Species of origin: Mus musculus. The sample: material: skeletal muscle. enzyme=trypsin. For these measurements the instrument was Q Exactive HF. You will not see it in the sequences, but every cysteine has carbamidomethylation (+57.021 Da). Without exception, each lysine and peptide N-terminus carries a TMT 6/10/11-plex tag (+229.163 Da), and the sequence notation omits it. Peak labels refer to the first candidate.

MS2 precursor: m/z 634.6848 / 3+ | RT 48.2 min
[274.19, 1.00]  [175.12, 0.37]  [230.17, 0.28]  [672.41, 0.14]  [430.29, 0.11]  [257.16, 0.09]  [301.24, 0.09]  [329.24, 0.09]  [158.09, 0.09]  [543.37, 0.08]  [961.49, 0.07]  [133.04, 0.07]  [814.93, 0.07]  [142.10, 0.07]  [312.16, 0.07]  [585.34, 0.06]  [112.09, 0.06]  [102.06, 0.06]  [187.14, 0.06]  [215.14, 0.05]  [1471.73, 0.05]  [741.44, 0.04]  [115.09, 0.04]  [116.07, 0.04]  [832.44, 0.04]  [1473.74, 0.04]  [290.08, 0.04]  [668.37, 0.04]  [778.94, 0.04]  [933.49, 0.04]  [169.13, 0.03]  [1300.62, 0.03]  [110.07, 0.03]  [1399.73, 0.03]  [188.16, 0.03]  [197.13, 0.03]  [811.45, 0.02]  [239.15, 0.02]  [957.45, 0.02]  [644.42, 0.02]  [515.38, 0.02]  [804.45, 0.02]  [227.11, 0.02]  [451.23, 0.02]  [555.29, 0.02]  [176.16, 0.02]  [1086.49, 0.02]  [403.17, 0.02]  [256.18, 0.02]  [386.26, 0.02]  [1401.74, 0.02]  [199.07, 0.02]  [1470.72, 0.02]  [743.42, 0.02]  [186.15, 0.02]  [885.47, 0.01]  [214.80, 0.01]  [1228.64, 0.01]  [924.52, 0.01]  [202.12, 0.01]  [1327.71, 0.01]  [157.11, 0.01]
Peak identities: 102.06 [immonium E], 112.09 [immonium R-NH3], 133.04 [immonium C(cam)], 157.11 [y(1)-H2O], 158.09 [y(1)-NH3], 169.13 [int. PV-CO], 175.12 [y(1)], 187.14 [int. TL-CO], 197.13 [int. PV], 215.14 [int. TL], 230.17 [whole tag], 256.18 [y(2)-H2O], 257.16 [y(2)-NH3], 274.19 [y(2)], 290.08 [int. EC], 301.24 [a(1)], 312.16 [int. PVD], 329.24 [b(1)], 403.17 [int. LEC], 430.29 [b(2)], 515.38 [a(3)], 543.37 [b(3)], 585.34 [y(5)], 644.42 [a(4)], 672.41 [b(4)], 741.44 [y(6)], 804.45 [a(5)], 811.45 [y(7)-NH3], 814.93 [b(12)++], 832.44 [b(5)], 924.52 [y(8)-NH3], 933.49 [a(6)], 961.49 [b(6)]
Shortlist:
1. VTLECELSRPVDVR, 0.99
Mods: only the fixed ones
Molecular formula: C78[13C]4H141N22[15N]O26S
Error: +4.3 ppm
Matched intensity: 82%
Cleavages seen: 10 of 13
From protein: Obscurin (Obscn, A2AAJ9)
Protein positions: 2616-2629
Measured neutral mass: 1901.033 Da
Order taken from the database: L7-S8, P10-D12